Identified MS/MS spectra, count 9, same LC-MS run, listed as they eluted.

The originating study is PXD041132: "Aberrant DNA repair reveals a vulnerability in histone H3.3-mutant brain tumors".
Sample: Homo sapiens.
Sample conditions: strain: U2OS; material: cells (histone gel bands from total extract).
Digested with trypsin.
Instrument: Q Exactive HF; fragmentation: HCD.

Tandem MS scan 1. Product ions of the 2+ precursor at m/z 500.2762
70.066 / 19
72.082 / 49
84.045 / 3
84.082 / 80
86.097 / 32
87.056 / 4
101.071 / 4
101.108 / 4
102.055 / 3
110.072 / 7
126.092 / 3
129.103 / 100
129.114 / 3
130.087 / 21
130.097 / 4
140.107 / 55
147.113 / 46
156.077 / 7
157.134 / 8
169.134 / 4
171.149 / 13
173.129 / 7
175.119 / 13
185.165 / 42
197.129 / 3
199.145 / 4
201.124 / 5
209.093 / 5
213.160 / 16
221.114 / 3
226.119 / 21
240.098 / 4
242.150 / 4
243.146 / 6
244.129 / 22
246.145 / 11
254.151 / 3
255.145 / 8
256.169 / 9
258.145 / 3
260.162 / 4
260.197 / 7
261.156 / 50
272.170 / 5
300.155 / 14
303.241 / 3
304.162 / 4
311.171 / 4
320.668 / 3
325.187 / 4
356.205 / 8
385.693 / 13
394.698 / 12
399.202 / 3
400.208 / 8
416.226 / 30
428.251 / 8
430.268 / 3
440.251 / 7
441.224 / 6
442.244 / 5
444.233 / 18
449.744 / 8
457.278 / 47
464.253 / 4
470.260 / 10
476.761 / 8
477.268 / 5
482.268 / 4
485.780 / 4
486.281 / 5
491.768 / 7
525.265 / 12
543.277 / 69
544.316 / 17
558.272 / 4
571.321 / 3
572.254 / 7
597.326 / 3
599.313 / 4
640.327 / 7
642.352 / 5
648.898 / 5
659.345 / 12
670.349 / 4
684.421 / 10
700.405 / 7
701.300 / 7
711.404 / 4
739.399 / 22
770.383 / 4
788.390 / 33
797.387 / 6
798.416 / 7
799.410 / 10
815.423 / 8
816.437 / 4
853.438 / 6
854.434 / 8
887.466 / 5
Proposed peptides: {"K[Propionyl]DKDPVNK": "probable"}
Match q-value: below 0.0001
Protein match: Small ribosomal subunit protein eS25 (RPS25, P62851)
Position in protein: 18-25
Measured neutral mass: 998.538 Da
Marked peaks: 70.066 -> Imm-P | 72.082 -> Imm-V | 84.082 -> Imm-K-NH3 | 87.056 -> Imm-N | 101.108 -> Imm-K | 129.103 -> y1-H2O | 130.087 -> y1-NH3 | 147.113 -> y1 | 157.134 -> a1 | 243.146 -> y2-H2O | 244.129 -> y2-NH3 | 261.156 -> y2 | 300.155 -> b2 | 311.171 -> PVN internal | 320.668 -> b5++ | 428.251 -> b3 | 440.251 -> y4-NH3 | 457.278 -> y4 | 491.768 -> precursor-NH3++ | 525.265 -> b4-H2O | 543.277 -> b4 | 640.327 -> b5 | 700.405 -> y6 | 711.404 -> a6 | 739.399 -> b6 | 815.423 -> y7 | 853.438 -> b7

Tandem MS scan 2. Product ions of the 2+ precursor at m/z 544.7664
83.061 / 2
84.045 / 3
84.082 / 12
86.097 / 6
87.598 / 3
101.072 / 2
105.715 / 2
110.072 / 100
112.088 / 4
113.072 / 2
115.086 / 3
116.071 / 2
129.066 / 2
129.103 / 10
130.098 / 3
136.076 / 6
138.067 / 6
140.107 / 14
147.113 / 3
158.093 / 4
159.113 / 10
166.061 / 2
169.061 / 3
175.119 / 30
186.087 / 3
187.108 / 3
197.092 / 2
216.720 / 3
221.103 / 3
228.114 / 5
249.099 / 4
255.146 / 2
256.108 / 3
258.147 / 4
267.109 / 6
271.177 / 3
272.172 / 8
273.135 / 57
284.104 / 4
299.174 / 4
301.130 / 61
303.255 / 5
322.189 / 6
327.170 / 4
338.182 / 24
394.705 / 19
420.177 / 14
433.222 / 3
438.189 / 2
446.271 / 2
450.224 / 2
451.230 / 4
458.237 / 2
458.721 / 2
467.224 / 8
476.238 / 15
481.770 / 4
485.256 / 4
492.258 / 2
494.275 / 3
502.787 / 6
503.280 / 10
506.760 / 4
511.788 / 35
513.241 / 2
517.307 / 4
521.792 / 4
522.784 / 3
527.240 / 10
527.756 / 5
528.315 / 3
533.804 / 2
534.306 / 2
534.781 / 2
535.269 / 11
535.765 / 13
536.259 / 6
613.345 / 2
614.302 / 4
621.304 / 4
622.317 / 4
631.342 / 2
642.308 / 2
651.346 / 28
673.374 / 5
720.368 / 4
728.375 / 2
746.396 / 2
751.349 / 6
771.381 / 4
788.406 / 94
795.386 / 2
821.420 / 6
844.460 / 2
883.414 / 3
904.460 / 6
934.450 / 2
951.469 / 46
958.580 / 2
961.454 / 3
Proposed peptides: {"HYHK[Propionyl]EYR": "probable"}
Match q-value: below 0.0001
Protein match: Large ribosomal subunit protein uL30 (RPL7, P18124)
Position in protein: 56-62
Measured neutral mass: 1087.518 Da
Marked peaks: 84.045 -> Imm-E-H2O | 110.072 -> Imm-H | 112.088 -> Imm-R-NH3 | 136.076 -> Imm-Y | 158.093 -> y1-NH3 | 175.119 -> y1 | 273.135 -> a2 | 301.130 -> b2 | 322.189 -> HK[Propionyl] internal | 338.182 -> y2 | 394.705 -> y5++ | 420.177 -> b3-H2O | 433.222 -> HK[Propionyl]E-H2O internal | 438.189 -> b3 | 451.230 -> HK[Propionyl]E internal | 467.224 -> y3 | 476.238 -> y6++ | 535.765 -> precursor-H2O++ | 536.259 -> precursor-NH3++ | 651.346 -> y4 | 751.349 -> b5 | 771.381 -> y5-NH3 | 788.406 -> y5 | 934.450 -> y6-NH3 | 951.469 -> y6

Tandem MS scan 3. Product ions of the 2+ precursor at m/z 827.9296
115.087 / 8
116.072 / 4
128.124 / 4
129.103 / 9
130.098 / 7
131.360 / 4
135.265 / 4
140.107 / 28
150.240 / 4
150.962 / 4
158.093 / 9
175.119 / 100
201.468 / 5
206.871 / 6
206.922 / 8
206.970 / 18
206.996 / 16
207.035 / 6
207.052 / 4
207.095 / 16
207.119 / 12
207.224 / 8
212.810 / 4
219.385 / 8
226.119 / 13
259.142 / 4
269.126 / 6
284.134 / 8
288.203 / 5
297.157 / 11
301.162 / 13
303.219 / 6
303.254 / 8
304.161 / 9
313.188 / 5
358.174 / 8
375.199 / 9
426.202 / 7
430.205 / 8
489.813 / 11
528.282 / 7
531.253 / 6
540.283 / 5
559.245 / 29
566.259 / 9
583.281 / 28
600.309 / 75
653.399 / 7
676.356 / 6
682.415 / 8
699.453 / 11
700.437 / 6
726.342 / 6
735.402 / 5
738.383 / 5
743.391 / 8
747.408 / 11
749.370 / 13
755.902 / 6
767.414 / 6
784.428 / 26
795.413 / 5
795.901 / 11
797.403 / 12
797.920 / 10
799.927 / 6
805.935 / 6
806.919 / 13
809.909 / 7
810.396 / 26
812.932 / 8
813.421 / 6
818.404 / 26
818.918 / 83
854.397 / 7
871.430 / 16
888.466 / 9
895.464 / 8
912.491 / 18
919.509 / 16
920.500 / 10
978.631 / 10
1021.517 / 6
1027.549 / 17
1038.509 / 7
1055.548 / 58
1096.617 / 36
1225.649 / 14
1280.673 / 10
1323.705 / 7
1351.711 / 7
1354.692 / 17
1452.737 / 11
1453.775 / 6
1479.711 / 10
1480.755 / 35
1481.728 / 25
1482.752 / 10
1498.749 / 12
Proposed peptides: {"GSREEK[Propionyl]QK[Propionyl]PQAER": "probable"}
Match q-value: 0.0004
Protein match: Elongation factor 1-gamma (EEF1G, P26641)
Position in protein: 236-248
Measured neutral mass: 1653.845 Da
Marked peaks: 158.093 -> y1-NH3 | 175.119 -> y1 | 226.119 -> PQ internal | 284.134 -> b3-NH3 | 297.157 -> PQA internal | 301.162 -> b3 | 304.161 -> y2 | 313.188 -> K[Propionyl]Q internal | 358.174 -> y3-NH3 | 375.199 -> y3 | 426.202 -> PQAE internal | 430.205 -> b4 | 528.282 -> b8++ | 531.253 -> a5 | 559.245 -> b5 | 583.281 -> y5-NH3 | 600.309 -> y5 | 676.356 -> b11++ | 726.342 -> b6-NH3 | 755.902 -> y11++ | 767.414 -> y6-NH3 | 784.428 -> y6 | 818.918 -> precursor-H2O++ | 854.397 -> b7-NH3 | 871.430 -> b7 | 895.464 -> y7-NH3 | 912.491 -> y7 | 1027.549 -> a8 | 1038.509 -> b8-NH3 | 1055.548 -> b8 | 1096.617 -> y8 | 1225.649 -> y9 | 1280.673 -> b10 | 1323.705 -> a11 | 1351.711 -> b11 | 1354.692 -> y10 | 1452.737 -> a12 | 1480.755 -> b12

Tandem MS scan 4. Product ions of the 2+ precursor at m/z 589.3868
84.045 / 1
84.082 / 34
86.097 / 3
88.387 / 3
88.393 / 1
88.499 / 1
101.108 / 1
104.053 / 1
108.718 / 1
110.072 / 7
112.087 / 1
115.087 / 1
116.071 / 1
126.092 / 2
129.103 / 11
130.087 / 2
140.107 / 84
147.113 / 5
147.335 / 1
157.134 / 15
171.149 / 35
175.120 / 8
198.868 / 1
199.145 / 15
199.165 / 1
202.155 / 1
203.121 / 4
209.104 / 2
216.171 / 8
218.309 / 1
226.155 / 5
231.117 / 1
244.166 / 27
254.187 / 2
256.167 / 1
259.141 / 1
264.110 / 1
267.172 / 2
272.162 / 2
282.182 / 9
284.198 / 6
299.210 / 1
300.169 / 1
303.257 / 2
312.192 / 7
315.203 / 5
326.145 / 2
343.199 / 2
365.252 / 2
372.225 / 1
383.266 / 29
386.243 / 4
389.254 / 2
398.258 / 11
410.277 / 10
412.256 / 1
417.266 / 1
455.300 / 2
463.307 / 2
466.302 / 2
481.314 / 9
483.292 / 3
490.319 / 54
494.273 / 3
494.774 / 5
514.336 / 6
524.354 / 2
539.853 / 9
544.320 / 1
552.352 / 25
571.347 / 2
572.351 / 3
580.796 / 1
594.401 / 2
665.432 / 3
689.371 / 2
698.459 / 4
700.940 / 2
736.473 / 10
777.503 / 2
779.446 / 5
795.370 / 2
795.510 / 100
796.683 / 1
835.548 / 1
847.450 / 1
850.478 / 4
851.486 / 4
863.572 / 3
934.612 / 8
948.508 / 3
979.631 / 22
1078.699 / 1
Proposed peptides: {"VVK[Propionyl]PK[Propionyl]KAAPK": "probable"}
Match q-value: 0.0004
Protein match: Histone H1.2 (H1-2, P16403)
Position in protein: 202-211
Measured neutral mass: 1176.759 Da
Marked peaks: 84.082 -> Imm-K-NH3 | 101.108 -> Imm-K | 129.103 -> y1-H2O | 130.087 -> y1-NH3 | 147.113 -> y1 | 171.149 -> a2 | 199.145 -> b2 | 226.155 -> y2-H2O | 244.166 -> y2 | 254.187 -> K[Propionyl]P-CO internal | 282.182 -> K[Propionyl]P internal | 284.198 -> VK[Propionyl] internal | 315.203 -> y3 | 365.252 -> b3-H2O | 383.266 -> b3 | 386.243 -> y4 | 398.258 -> y7++ | 410.277 -> PK[Propionyl]K internal | 455.300 -> K[Propionyl]KAA internal | 466.302 -> K[Propionyl]PK[Propionyl] internal | 481.314 -> PK[Propionyl]KA internal | 490.319 -> y8++ | 514.336 -> y5 | 539.853 -> y9++ | 552.352 -> PK[Propionyl]KAA internal | 594.401 -> K[Propionyl]PK[Propionyl]K internal | 698.459 -> y6 | 795.510 -> y7 | 863.572 -> b7 | 934.612 -> b8 | 979.631 -> y8 | 1078.699 -> y9

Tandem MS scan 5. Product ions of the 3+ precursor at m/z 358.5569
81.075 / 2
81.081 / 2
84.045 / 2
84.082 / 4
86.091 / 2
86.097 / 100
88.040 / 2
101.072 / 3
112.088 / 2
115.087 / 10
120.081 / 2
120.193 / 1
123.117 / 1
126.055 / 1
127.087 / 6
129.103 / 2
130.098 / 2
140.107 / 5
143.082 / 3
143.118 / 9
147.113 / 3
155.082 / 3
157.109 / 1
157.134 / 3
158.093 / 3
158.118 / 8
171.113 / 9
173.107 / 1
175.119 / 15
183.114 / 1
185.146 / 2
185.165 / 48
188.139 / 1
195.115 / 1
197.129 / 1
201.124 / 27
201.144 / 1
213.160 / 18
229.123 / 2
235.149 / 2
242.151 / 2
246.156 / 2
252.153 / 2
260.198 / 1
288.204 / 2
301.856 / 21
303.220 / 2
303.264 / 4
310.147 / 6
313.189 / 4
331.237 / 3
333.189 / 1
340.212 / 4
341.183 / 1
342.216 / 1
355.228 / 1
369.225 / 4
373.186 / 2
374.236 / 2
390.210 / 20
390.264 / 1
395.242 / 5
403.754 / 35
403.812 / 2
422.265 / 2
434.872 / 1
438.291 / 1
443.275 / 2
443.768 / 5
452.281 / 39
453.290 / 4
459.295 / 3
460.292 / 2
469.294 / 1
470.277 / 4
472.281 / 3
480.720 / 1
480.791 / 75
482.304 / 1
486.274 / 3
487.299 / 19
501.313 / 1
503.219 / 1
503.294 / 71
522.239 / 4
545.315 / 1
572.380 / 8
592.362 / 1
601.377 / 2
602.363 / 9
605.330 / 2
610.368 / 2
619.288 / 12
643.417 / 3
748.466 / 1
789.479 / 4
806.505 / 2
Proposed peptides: {"LGPPK[Propionyl]RPPR": "probable"}
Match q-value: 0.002
Protein match: Small ribosomal subunit protein uS12m (MRPS12, O15235)
Position in protein: 39-47
Measured neutral mass: 1072.649 Da
Marked peaks: 86.097 -> Imm-L/I | 112.088 -> Imm-R-NH3 | 127.087 -> GP-CO internal | 143.118 -> a2 | 155.082 -> GP internal | 157.109 -> y1-H2O | 158.093 -> y1-NH3 | 171.113 -> b2 | 175.119 -> y1 | 195.115 -> PP internal | 301.856 -> y7+++ | 355.228 -> y5++ | 369.225 -> y3 | 395.242 -> y6-NH3++ | 403.754 -> y6++ | 443.768 -> y7-NH3++ | 452.281 -> y7++ | 472.281 -> y8-NH3++ | 480.791 -> y8++ | 789.479 -> y6-NH3 | 806.505 -> y6

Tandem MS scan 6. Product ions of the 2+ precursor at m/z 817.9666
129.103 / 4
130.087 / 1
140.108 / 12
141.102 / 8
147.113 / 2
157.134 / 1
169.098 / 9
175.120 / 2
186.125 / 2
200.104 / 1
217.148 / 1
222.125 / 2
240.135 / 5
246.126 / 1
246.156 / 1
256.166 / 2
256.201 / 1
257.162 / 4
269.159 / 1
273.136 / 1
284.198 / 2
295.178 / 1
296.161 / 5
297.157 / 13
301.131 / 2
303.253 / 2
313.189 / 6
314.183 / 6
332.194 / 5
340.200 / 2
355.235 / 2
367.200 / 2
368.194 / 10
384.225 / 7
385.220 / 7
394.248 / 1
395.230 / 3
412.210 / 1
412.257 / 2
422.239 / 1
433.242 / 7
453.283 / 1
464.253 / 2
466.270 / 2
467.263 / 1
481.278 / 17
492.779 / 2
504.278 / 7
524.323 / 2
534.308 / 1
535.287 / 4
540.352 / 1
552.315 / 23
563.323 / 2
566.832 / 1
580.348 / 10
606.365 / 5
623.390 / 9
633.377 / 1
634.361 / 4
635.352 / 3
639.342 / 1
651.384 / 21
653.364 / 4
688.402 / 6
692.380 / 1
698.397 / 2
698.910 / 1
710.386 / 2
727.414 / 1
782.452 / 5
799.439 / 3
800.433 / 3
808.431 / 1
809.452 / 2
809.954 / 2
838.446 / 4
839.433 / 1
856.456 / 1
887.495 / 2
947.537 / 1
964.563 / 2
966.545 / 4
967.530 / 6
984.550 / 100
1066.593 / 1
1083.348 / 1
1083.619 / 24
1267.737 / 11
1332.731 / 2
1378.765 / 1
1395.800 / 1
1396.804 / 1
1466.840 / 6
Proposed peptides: {"APAQK[Propionyl]VPAQK[Propionyl]ATGQK": "probable"}
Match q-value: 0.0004
Protein match: Large ribosomal subunit protein eL14 (RPL14, P50914)
Position in protein: 173-187
Measured neutral mass: 1633.919 Da
Marked peaks: 129.103 -> y1-H2O | 130.087 -> y1-NH3 | 141.102 -> a2 | 147.113 -> y1 | 169.098 -> b2 | 200.104 -> AQ internal | 222.125 -> b3-H2O | 240.135 -> b3 | 256.166 -> K[Propionyl]A internal | 256.201 -> K[Propionyl]V-CO internal | 257.162 -> y2-H2O | 284.198 -> K[Propionyl]V internal | 297.157 -> PAQ internal | 313.189 -> QK[Propionyl] internal | 314.183 -> y3-H2O | 332.194 -> y3 | 340.200 -> a4 | 368.194 -> b4 | 384.225 -> AQK[Propionyl] internal | 412.257 -> QK[Propionyl]V internal | 433.242 -> y4 | 481.278 -> PAQK[Propionyl] internal | 492.779 -> y9++ | 504.278 -> y5 | 524.323 -> a5 | 534.308 -> b5-H2O | 535.287 -> b5-NH3 | 552.315 -> b5 | 580.348 -> PAQK[Propionyl]V internal | 623.390 -> a6 | 633.377 -> b6-H2O | 651.384 -> b6 | 653.364 -> PAQK[Propionyl]AT internal | 688.402 -> y6 | 698.397 -> y12++ | 782.452 -> y14++ | 799.439 -> y7-NH3 | 809.452 -> precursor-NH3++ | 809.954 -> precursor-NH3++ isotope | 887.495 -> y8 | 947.537 -> b9 | 966.545 -> y9-H2O | 967.530 -> y9-NH3 | 984.550 -> y9 | 1066.593 -> y10-NH3 | 1083.619 -> y10 | 1267.737 -> y11 | 1378.765 -> y12-NH3 | 1395.800 -> y12 | 1396.804 -> y12 isotope | 1466.840 -> y13

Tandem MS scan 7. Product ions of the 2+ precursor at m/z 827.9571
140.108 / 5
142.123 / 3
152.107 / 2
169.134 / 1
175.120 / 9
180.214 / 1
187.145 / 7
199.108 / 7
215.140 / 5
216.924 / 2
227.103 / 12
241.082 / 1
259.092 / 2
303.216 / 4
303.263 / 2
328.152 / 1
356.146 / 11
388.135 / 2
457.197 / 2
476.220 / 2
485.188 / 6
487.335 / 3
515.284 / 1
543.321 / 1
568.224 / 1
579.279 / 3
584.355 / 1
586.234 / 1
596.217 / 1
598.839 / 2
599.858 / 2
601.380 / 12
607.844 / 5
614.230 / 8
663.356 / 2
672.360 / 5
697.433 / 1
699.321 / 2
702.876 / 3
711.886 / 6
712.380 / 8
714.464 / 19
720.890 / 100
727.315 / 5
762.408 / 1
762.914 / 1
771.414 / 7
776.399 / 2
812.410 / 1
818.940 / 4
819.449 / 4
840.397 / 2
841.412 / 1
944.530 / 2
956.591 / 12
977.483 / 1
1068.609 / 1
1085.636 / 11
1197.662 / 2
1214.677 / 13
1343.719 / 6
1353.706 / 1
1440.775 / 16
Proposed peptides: {"LTPEEEEILNK[Propionyl]KR": "probable"}
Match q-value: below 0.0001
Protein match: Small ribosomal subunit protein eS8 (RPS8, P62241)
Position in protein: 129-141
Measured neutral mass: 1653.900 Da
Marked peaks: 175.120 -> y1 | 187.145 -> a2 | 199.108 -> TP internal | 215.140 -> b2 | 227.103 -> PE internal | 241.082 -> EE-H2O internal | 259.092 -> EE internal | 303.216 -> y2 | 328.152 -> TPE internal | 356.146 -> PEE internal | 388.135 -> EEE internal | 457.197 -> TPEE internal | 485.188 -> PEEE internal | 487.335 -> y3 | 543.321 -> y8++ | 584.355 -> y4-NH3 | 598.839 -> y9-H2O++ | 601.380 -> y4 | 607.844 -> y9++ | 614.230 -> PEEEE internal | 663.356 -> y10-H2O++ | 672.360 -> y10++ | 697.433 -> y5-NH3 | 699.321 -> b6 | 711.886 -> y11-H2O++ | 712.380 -> y11-NH3++ | 714.464 -> y5 | 720.890 -> y11++ | 727.315 -> PEEEEI internal | 762.408 -> y12-H2O++ | 762.914 -> y12-H2O++ isotope | 771.414 -> y12++ | 819.449 -> precursor-NH3++ | 956.591 -> y7 | 1068.609 -> y8-NH3 | 1085.636 -> y8 | 1214.677 -> y9 | 1343.719 -> y10 | 1440.775 -> y11

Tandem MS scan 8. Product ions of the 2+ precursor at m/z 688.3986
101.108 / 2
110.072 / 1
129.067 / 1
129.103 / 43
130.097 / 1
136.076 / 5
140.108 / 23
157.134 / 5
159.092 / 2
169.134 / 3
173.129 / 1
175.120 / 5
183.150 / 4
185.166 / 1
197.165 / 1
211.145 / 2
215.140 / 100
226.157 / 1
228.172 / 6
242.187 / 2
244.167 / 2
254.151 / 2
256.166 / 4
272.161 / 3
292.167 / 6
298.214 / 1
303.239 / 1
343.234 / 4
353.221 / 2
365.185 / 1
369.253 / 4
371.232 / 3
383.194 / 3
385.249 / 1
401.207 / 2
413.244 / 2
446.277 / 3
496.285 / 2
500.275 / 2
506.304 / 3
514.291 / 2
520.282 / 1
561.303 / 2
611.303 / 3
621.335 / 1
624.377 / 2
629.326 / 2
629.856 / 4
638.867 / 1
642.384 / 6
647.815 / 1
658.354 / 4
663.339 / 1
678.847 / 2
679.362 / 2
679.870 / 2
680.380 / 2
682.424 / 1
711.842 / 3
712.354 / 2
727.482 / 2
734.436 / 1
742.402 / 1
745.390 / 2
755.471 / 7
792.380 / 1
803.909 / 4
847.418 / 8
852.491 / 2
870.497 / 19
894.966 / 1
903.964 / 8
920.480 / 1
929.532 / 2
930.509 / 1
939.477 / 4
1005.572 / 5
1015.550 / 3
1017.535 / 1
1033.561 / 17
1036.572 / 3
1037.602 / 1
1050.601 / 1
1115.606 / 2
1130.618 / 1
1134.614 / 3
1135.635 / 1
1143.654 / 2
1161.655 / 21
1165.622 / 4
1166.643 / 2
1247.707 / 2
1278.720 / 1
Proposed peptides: {"KLESK[Propionyl]LDYKPV": "probable"}
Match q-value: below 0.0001
Protein match: 26S proteasome regulatory subunit 10B (PSMC6, P62333)
Position in protein: 379-389
Measured neutral mass: 1374.783 Da
Marked peaks: 101.108 -> a1 | 136.076 -> Imm-Y | 215.140 -> y2 | 226.157 -> KP internal | 242.187 -> b2 | 244.167 -> SK[Propionyl]-CO internal | 254.151 -> SK[Propionyl]-H2O internal | 272.161 -> SK[Propionyl] internal | 292.167 -> YK internal | 298.214 -> K[Propionyl]L internal | 343.234 -> y3 | 353.221 -> b3-H2O | 371.232 -> b3 | 383.194 -> ESK[Propionyl]-H2O internal | 385.249 -> SK[Propionyl]L internal | 401.207 -> ESK[Propionyl] internal | 413.244 -> K[Propionyl]LD internal | 500.275 -> SK[Propionyl]LD internal | 506.304 -> y4 | 514.291 -> LESK[Propionyl] internal | 520.282 -> LDYK internal | 621.335 -> y5 | 624.377 -> b5-H2O | 629.856 -> b10++ | 642.384 -> b5 | 755.471 -> b6 | 852.491 -> b7-H2O | 870.497 -> b7 | 1005.572 -> y8 | 1015.550 -> b8-H2O | 1033.561 -> b8 | 1134.614 -> y9 | 1143.654 -> b9-H2O | 1161.655 -> b9 | 1247.707 -> y10

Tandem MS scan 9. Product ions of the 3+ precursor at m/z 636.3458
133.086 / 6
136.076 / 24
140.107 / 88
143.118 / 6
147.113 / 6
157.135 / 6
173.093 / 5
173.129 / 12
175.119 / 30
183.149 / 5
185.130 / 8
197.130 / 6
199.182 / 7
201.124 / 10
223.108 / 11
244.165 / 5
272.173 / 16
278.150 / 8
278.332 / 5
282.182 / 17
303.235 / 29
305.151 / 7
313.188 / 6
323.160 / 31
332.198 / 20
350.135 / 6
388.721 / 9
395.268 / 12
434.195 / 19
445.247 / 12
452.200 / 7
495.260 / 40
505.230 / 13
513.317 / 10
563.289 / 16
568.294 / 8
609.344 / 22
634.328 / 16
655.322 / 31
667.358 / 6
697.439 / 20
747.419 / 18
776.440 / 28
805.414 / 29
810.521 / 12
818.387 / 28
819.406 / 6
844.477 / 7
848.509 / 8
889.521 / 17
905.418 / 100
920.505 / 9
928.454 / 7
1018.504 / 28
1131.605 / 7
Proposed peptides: {"FK[Propionyl]YPK[Propionyl]LISYSYMVR": "probable"}
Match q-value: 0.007
Protein match: Epoxide hydrolase 1 (EPHX1, P07099)
Position in protein: 415-428
Measured neutral mass: 1906.016 Da
Marked peaks: 136.076 -> Imm-Y | 175.119 -> y1 | 332.198 -> b2 | 388.721 -> b5++ | 395.268 -> PK[Propionyl]L internal | 445.247 -> K[Propionyl]YP internal | 495.260 -> b3 | 568.294 -> y4 | 655.322 -> y5 | 776.440 -> b5 | 818.387 -> y6 | 889.521 -> b6 | 905.418 -> y7 | 1018.504 -> y8